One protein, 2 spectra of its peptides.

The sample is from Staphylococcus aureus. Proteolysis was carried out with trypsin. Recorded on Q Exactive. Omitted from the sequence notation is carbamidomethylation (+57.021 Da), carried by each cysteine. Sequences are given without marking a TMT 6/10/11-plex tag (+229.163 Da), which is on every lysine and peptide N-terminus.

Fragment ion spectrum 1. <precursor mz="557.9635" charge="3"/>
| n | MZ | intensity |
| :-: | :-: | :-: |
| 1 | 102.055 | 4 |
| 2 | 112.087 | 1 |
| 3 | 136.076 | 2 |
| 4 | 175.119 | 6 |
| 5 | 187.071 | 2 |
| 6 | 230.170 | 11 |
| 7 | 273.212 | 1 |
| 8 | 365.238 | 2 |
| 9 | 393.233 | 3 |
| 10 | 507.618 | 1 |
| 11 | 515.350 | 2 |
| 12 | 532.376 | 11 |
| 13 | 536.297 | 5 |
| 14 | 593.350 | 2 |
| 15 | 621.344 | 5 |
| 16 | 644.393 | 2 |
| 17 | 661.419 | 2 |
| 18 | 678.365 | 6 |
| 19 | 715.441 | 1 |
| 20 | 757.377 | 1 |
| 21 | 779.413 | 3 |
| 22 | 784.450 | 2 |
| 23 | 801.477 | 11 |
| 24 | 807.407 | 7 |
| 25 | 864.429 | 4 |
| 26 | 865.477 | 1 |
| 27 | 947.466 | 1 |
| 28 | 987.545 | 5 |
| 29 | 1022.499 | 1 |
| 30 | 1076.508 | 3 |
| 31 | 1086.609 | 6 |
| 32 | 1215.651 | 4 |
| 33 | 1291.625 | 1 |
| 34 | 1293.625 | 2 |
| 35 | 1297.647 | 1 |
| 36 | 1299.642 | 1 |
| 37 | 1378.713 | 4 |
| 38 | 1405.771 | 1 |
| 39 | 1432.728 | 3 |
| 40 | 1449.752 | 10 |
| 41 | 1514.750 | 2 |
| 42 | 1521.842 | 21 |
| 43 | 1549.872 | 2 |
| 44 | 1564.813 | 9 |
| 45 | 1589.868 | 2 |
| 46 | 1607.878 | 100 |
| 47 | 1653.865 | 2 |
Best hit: YEVGEGM(ox)EKR 0.99
What each peak is: imm(E) 102.06, imm(R-NH3) 112.09, imm(Y) 136.08, y1 175.12, intact tag 230.17, a1 365.24, b1 393.23, y2-NH3 515.35, y2 532.38, a3 593.35, b3 621.34, y3-NH3 644.39, y3 661.42, b4 678.37, a5 779.41, y5-CH4SO 801.48, b5 807.41, b6 864.43, y5 865.48, b7-CH4SO 947.47, y7-CH4SO 987.55, b8-CH4SO 1076.51, y8-CH4SO 1086.61, y9-CH4SO 1215.65

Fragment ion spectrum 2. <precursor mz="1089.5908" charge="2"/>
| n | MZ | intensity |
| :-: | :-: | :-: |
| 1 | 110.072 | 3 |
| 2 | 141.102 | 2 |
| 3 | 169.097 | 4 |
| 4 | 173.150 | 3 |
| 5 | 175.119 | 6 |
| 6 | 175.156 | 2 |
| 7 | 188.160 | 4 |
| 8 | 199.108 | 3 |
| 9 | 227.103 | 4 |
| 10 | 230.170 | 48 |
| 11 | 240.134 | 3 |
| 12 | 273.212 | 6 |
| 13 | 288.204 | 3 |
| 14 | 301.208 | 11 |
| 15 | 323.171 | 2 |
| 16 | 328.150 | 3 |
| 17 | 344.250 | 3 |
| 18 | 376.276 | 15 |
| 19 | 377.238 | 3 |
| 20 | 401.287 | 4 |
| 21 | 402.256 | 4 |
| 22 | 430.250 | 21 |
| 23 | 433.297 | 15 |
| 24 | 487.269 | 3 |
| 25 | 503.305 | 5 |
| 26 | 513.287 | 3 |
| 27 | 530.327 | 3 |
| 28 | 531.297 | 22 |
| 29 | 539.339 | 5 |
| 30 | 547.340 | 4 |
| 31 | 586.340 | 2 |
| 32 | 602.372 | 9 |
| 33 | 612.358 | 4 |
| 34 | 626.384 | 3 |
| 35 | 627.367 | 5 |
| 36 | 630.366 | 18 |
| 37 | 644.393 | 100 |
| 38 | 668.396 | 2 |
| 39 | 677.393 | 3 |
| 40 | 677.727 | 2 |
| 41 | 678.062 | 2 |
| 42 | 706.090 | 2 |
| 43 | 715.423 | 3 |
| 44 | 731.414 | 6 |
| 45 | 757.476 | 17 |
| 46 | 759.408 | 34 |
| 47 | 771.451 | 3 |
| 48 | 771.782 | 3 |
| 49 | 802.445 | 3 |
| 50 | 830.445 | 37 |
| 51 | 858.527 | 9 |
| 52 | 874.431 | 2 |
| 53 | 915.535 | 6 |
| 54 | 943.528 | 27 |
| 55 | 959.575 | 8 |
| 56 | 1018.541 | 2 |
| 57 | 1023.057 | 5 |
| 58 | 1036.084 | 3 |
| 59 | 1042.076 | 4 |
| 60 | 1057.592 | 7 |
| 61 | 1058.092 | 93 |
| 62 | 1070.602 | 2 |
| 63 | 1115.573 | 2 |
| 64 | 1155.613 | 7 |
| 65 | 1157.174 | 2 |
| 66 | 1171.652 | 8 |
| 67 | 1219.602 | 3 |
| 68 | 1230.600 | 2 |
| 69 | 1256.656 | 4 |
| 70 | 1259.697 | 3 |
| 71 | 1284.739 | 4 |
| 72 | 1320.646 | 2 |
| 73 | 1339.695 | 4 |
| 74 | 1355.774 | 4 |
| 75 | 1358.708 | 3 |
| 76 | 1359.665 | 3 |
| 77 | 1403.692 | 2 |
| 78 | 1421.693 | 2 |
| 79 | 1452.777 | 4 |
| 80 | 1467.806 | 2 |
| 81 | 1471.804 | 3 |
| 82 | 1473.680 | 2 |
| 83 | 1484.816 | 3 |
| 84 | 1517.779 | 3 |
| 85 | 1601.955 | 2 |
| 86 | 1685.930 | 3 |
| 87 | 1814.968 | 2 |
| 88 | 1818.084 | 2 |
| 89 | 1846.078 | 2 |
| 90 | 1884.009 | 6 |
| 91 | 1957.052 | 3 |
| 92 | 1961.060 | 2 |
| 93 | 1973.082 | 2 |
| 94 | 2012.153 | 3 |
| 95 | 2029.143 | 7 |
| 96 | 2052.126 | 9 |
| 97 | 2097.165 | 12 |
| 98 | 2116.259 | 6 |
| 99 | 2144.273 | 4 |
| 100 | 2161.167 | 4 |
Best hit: AETVEALM(ox)ETTLPNGK 0.99
What each peak is: intact tag 230.17, a1 273.21, b1 301.21, y1 376.28, a2 402.26, b2 430.25, y2 433.30, a3 503.31, b3-H2O 513.29, b3 531.30, y3 547.34, a4 602.37, b4-H2O 612.36, y4-H2O 626.38, y4-NH3 627.37, b4 630.37, y4 644.39, a5 731.41, y5 757.48, b5 759.41, a6 802.45, b6 830.45, y6 858.53, a7 915.54, b7 943.53, y7 959.58, parent-CH4SO++ 1057.59, y8-H2O 1070.60, b9-CH4SO 1155.61, y9-CH4SO 1171.65, b9 1219.60, b10-CH4SO 1256.66, y10-CH4SO 1284.74, b10 1320.65, y11-CH4SO 1355.77, b11-H2O 1403.69, b11 1421.69, y12-CH4SO 1484.82

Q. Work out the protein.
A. Elongation factor Ts (tsf, P64054).

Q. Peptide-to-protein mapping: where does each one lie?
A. AETVEALMETTLPNGK (105-120), YEVGEGMEKR (271-280).

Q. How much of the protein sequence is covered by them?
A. Coverage by residue: 26 of 293 (9%).